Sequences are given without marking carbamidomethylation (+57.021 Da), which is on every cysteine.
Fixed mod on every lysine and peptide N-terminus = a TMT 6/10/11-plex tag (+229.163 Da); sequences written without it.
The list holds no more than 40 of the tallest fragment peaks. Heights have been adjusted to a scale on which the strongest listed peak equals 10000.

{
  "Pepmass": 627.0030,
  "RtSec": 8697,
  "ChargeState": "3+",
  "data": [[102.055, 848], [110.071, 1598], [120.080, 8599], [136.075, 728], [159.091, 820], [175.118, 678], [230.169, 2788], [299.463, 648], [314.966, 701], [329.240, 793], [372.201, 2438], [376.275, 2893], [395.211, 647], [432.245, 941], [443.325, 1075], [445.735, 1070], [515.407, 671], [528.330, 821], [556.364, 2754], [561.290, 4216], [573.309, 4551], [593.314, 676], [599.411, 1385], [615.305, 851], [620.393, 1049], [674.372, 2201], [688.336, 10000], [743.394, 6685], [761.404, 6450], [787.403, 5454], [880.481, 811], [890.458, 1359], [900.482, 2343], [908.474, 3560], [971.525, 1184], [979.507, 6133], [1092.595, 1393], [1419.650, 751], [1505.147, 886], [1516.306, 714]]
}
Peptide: AMELSFALVN(deam)GNNIR
Reliability: 90%
Mods: deamidation on N10 | Molecular formula: C79[13C]4H136N21[15N]O25S | Calculated mass: 1877.9872 Da | Backbone bonds with an ion: 10 of 14 | Protein: AP-1 complex subunit gamma (AP1G1, A0ABI7WC05) | Species: Felis catus | Measured neutral mass: 1877.987 Da
Fragment assignments:
m/z 102.055: imm E
m/z 120.080: imm F
m/z 175.118: y1
m/z 230.169: whole tag
m/z 432.245: b2
m/z 561.290: b3
m/z 573.309: y5
m/z 674.372: b4
m/z 688.336: y6
m/z 743.394: b5-H2O
m/z 761.404: b5
m/z 787.403: y7
m/z 880.481: a6
m/z 890.458: b6-H2O
m/z 900.482: y8
m/z 908.474: b6
m/z 971.525: y9
m/z 979.507: b7
m/z 1092.595: b8

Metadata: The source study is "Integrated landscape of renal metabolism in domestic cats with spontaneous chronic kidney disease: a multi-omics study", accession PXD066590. Sample: Felis catus. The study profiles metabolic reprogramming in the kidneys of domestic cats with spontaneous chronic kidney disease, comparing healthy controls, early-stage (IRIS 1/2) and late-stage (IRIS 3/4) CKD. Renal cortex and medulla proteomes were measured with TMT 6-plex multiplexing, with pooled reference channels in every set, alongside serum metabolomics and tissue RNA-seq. Sample conditions: material: kidney cortex. Cleaved with trypsin. Note that the instrument was Orbitrap Fusion Lumos.